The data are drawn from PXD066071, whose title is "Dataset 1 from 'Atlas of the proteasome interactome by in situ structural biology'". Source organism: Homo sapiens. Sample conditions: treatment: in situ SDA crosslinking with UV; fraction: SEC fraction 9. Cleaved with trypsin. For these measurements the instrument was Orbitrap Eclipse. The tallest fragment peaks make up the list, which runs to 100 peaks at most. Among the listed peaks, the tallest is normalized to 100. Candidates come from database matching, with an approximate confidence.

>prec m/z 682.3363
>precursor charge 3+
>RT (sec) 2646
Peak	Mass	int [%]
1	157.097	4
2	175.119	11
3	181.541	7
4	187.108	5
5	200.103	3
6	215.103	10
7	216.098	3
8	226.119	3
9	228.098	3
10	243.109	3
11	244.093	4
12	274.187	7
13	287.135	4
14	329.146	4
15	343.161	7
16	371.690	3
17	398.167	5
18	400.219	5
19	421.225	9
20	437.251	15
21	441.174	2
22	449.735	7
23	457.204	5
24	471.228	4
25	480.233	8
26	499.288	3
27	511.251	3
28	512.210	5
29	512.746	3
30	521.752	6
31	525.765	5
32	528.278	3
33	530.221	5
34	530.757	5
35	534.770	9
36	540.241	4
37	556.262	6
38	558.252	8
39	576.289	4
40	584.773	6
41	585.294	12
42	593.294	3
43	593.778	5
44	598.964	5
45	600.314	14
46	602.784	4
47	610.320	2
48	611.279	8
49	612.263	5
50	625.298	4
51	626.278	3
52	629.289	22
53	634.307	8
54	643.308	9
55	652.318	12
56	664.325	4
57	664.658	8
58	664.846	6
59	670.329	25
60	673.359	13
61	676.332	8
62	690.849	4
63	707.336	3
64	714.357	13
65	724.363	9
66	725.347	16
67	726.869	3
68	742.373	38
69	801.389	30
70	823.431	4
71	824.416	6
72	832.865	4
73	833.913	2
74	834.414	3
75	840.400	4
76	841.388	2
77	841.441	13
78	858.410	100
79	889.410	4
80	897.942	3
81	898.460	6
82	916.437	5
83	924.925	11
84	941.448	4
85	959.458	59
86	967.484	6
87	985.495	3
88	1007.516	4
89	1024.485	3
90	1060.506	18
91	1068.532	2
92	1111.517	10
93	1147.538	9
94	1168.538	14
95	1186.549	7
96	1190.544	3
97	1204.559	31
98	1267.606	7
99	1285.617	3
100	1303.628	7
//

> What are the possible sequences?
VDQNTAIVGSTTGSNYYVR
Confidence in the match: secure

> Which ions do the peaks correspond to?
y7+	858.410
y8+	959.458
b7+	742.373
y11+	1204.559
y6+	801.389
b6+	629.289
y9+	1060.506
b7-NH3+	725.347
y3+	437.251
y4+	600.314
b8+	841.441
y5+	714.357
y12++	652.318
y1+	175.119
b2+	215.103
y10+	1147.538
b7-H2O+	724.363
y12-H2O++	643.308
prec-H2O+++	676.332
y8++	480.233
b5+	558.252
b6-H2O+	611.279
y12+	1303.628
b3+	343.161
y2+	274.187
y11-H2O+	1186.549
b8-NH3+	824.416
b9+	898.460
b10-H2O+	967.484
y9-H2O++	521.752
b6-NH3+	612.263
int(NTAI)	400.219
y9++	530.757
a2+	187.108
b4+	457.204
y11-H2O++	593.778
y11++	602.784
y8-H2O++	471.228
int(DQ)	244.093
b5-H2O+	540.241
int(NTA)	287.135
y7-H2O+	840.400
int(VG)	157.097
y8-H2O+	941.448
b8-H2O+	823.431
int(NT)	216.098
int(QN)	243.109
y12-H2O+	1285.617
b10+	985.495
b11-H2O+	1068.532
int(NYY)	441.174
y7-NH3+	841.388

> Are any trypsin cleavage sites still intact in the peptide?
No site was missed.

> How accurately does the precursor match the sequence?
The theoretical value, m/z 682.3360, yields a relative error of +0.5 ppm.

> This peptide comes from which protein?
26S proteasome regulatory subunit 6B (PSMC4, P43686), residues 96 to 114.